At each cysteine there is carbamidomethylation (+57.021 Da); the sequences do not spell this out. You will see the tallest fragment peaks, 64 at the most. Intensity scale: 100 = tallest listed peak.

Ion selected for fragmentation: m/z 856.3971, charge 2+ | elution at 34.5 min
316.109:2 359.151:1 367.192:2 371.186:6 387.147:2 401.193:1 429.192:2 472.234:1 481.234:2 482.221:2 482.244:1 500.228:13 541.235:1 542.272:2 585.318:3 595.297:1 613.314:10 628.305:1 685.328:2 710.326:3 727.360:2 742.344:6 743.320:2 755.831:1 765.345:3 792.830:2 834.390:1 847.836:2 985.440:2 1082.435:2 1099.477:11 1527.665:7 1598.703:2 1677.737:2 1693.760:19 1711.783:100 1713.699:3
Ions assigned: 367.192: y3 +GYK | 481.234: y4 +N | 628.305: y5 +F | 685.328: y6 +G | 742.344: y7 +G | 985.440: y9 +EN | 1099.477: y10 +N | 1527.665: y14 | 1598.703: y15 +A | 371.186: b4 | 500.228: b5 +E | 613.314: b6 +I | 727.360: b7 +N | 1082.435: y10-NH3 | 541.235: y10-H2O^2 | 755.831: y14-NH3^2 | 482.221: b5-H2O | 595.297: b6-H2O | 710.326: b7-NH3 | 472.234: a5 | 585.318: a6 | 1711.783: p | 316.109: int ADE | 387.147: int AADE | 429.192: int ADEI
Possible identities:
1) IAADEINENGGFNGYK - almost certain
PTMs: none | Chemical formula: C74H110N20O27 | Monoisotopic mass: 1710.7849 Da | Intensity explained: 82% | Precursor neutral mass: 1710.780 Da

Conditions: The protease here was trypsin.